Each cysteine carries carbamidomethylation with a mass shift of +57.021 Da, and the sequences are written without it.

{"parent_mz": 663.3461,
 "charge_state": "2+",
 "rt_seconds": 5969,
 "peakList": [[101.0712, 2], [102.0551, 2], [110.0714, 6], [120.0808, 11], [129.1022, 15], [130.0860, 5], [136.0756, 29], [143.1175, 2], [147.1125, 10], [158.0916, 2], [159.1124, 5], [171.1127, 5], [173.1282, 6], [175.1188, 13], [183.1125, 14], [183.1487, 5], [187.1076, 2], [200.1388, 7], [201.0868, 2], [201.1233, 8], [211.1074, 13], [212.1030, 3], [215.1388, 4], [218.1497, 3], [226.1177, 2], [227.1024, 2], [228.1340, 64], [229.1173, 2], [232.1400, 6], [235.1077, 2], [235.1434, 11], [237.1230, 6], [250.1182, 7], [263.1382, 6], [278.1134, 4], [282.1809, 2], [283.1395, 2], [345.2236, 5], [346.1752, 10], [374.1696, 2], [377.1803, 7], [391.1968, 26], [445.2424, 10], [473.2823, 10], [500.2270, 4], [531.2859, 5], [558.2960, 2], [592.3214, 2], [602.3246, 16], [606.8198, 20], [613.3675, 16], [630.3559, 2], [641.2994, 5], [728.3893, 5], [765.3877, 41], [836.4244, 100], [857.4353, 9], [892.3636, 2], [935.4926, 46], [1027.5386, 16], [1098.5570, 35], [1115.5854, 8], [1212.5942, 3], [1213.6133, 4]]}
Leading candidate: LNYVAYEQIGR (confidence 0.99)
Molecular formula: C60H92N16O18; Calculated monoisotopic mass: 1324.6776 Da; Precursor error: +0.1 ppm; Matched intensity: 66%; Backbone bonds with an ion: 10 of 10; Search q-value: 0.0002; Neutral mass: 1324.678 Da; Order not fixed by the main ion series: none
Ions assigned: 175.12 [y1], 232.14 [y2], 345.22 [y3], 473.28 [y4], 602.32 [y5], 765.39 [y6], 836.42 [y7], 935.49 [y8], 1098.56 [y9], 1212.59 [y10], 228.13 [b2], 391.20 [b3], 158.09 [y1-NH3], 211.11 [b2-NH3], 374.17 [b3-NH3], 200.14 [a2], 143.12 [internal VA-CO], 171.11 [internal VA], 235.11 [internal AY], 235.14 [internal YV-CO], 250.12 [internal NY-CO], 263.14 [internal YV], 278.11 [internal NY], 377.18 [internal NYV], 101.07 [immonium Q], 102.06 [immonium E], 136.08 [immonium Y]

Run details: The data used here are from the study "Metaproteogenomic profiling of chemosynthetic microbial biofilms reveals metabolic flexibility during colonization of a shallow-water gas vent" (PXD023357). Digest: trypsin.